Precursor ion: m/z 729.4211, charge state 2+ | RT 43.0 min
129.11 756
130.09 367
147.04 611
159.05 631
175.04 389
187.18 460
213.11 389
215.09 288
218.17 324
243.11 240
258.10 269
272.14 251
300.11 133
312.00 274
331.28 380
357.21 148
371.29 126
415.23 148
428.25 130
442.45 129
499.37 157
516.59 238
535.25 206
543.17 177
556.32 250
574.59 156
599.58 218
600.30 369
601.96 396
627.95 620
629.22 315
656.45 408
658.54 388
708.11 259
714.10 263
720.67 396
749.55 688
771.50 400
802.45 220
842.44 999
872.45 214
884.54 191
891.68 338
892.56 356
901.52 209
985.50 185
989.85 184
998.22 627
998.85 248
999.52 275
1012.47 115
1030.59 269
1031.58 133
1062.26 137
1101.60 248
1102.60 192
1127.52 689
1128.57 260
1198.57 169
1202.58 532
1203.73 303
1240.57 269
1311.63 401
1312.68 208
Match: AAITAEVRLSDLAK, probability 0.99
Modified residues: none | Chemical formula: C63H112N18O21 | Calculated monoisotopic mass: 1456.8249 Da | Cleavages seen: 10 of 13 | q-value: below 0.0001 | Neutral mass: 1456.828 Da | Residues whose order the peaks leave open: R8-S10
Peaks accounted for: 129.11 is y1-H2O, 147.04 is y1, 218.17 is y2, 331.28 is y3, 357.21 is b4, 428.25 is b5, 601.96 is y11 2+, 656.45 is b13 2+ or b7, 658.54 is y12 2+, 720.67 is p-H2O 2+, 802.45 is y7, 884.54 is y8-NH3, 901.52 is y8, 1012.47 is b10, 1030.59 is y9, 1031.58 is y9 iso1, 1101.60 is y10, 1102.60 is y10 iso1, 1127.52 is b11, 1128.57 is b11 iso1, 1202.58 is y11, 1203.73 is y11 iso1, 1240.57 is b12, 1311.63 is b13, 1312.68 is b13 iso1

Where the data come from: The proteins were cleaved with trypsin. Acquisition: HCD on Orbitrap Fusion. Fragment masses are of low resolution, good to about 0.5 m/z.